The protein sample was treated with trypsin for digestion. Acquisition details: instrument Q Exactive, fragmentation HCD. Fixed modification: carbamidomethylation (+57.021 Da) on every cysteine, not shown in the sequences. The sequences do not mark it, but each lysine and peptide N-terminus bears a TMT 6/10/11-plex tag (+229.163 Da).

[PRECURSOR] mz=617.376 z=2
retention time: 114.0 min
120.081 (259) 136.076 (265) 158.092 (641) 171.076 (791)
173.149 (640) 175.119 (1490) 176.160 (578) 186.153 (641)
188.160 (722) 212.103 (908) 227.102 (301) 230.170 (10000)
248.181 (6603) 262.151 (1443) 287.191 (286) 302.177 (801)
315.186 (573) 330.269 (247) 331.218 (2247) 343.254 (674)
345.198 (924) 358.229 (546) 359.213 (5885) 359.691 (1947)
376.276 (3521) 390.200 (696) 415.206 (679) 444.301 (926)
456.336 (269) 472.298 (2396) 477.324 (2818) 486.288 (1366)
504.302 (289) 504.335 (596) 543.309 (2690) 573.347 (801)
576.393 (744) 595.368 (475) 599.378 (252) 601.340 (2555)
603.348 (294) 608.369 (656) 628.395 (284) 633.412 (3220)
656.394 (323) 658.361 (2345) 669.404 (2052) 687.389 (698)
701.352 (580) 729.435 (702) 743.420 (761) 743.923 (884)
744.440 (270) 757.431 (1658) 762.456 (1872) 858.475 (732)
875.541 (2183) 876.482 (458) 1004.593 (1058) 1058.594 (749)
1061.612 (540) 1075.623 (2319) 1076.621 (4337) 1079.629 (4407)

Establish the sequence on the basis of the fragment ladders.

Precursor m/z = 617.376, charge = 2+, neutral mass = 1232.737 Da.

Series: y; read from: C-terminus; start: water plus a proton (19.018):
y1 376.276: +357.258 = K(+229.16)
y2 477.324: +101.048 = T
y3 576.393: +99.069 = V
y4 633.412: +57.019 = G
y5 762.456: +129.044 = E
y6 875.541: +113.085 = L/I
Whole peptide (MH+) minus the last y ion: 358.20 = E with the terminal +229.16

b ions, from the N-terminus, starting at a proton (1.007):
b1 359.213: +358.206 = E with the terminal +229.16
b2 472.298: +113.085 = L/I
b3 601.340: +129.042 = E
b4 658.361: +57.021 = G
b5 757.431: +99.070 = V
b6 858.475: +101.044 = T
Interval from the last b ion to the full peptide (MH+ less H2O): 357.26 = K(+229.16)

Match: EIEGVTK, calculated mass 1232.738 Da. Caveat: nothing in these steps tells L from I.

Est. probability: 0.99
Interpreted peaks:
376.276  y1
477.324  y2
576.393  y3
633.412  y4
762.456  y5
875.541  y6
359.213  b1
472.298  b2
601.340  b3
658.361  b4
757.431  b5
858.475  b6
744.440  y5-H2O
331.218  a1
444.301  a2
573.347  a3
729.435  a5
608.369  p-H2O++
230.170  intact tag